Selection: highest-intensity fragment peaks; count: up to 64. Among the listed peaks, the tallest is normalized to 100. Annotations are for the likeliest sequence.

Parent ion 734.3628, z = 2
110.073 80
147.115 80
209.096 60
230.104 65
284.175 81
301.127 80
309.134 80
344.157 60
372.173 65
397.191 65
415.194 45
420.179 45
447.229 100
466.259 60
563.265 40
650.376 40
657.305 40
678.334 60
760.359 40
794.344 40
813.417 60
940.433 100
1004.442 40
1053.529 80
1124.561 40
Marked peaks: imm(H) (110.073); y1 (147.115); y2 (284.175); b3 (344.157); b4-H2O (397.191); b4 (415.194); y3 (447.229); b8 (813.417); y9 (1053.529)
Putative IDs: {"NTQALGLDAHYHK": "high"}
Modified residues: none
Molecular formula: C64H98N20O20
Precursor error: -10.6 ppm
Explained intensity: 42%
Cleavages seen: 6 of 12
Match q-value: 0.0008
Order not fixed by the main ion series: N1-Q3, L5-D8, A9-H10

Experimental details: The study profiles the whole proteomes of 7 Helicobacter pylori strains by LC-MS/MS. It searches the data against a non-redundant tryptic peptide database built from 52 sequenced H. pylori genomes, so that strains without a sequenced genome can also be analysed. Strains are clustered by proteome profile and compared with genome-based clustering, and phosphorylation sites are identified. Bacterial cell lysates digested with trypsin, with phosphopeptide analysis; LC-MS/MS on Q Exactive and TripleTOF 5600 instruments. Recorded for this sample: organism: Helicobacter pylori. Enzyme used for proteolysis: trypsin.